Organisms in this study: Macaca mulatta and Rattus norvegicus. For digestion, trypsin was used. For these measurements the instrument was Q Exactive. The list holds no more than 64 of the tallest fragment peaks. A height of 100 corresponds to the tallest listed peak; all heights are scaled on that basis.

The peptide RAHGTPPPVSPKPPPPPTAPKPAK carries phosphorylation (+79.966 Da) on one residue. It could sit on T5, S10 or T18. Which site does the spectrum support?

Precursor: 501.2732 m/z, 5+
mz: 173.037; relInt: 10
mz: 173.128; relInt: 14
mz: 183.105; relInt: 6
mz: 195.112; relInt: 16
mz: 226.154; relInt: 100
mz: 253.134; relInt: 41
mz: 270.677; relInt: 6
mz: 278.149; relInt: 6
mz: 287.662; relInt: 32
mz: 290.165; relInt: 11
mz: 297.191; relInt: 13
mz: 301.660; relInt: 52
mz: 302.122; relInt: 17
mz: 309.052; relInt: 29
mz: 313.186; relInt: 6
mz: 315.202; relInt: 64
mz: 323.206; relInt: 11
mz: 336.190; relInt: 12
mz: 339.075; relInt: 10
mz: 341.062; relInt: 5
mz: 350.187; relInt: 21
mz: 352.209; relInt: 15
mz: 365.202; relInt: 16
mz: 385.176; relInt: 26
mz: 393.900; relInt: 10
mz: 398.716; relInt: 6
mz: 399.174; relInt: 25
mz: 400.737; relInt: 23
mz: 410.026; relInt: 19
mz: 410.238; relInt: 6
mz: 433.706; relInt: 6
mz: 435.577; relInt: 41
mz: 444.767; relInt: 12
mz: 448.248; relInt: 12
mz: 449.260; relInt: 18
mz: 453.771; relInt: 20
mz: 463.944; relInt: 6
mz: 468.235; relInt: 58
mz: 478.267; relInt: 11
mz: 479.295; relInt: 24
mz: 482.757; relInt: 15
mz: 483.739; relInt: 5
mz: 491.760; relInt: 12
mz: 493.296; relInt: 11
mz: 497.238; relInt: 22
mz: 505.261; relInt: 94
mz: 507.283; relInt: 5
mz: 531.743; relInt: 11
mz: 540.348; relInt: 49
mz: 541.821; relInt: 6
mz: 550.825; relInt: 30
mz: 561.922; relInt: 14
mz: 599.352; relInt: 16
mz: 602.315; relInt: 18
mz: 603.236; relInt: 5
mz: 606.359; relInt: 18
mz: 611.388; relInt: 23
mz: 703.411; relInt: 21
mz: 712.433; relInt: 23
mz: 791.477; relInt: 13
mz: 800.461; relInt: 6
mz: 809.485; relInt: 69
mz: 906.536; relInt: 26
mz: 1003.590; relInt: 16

The evidence from b5++ at 302.122, b7++ at 399.174 and b9++ at 497.238 fits T5 and not S10. Localization to T5 is in line with b13+++ at 468.235, y11++ at 550.825 and y8 at 809.485; localization to T18 is not. The peptide is RAHGT(ph)PPPVSPKPPPPPTAPKPAK, with the modification on T5.

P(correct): 99%
Assignments:
b3++ 183.105
internal PP 195.112
internal PK 226.154
b5-H3PO4++ 253.134
y5++ 270.677
y3-H2O 297.191
b6-H3PO4++ 301.660
b5++ 302.122
internal SPK 313.186
y3 315.202
internal PKP 323.206
b7-H3PO4++ 350.187
b3 365.202
b8-H3PO4++ 398.716
b7++ 399.174
internal SPKP 410.238
y9-H2O++ 444.767
b9-H3PO4++ 448.248
y9++ 453.771
b13+++ 468.235
internal PPPVS 478.267
b10-H3PO4++ 491.760
y10-H2O++ 493.296
b9++ 497.238
b5-H3PO4 505.261
b10-H2O++ 531.743
y5 540.348
y11-H2O++ 541.821
y11++ 550.825
y12++ 599.352
b6-H3PO4 602.315
b5 603.236
internal PPVSPK 606.359
y6 611.388
y14-NH3++ 703.411
y7 712.433
y8-H2O 791.477
y8 809.485
y9 906.536
y10 1003.590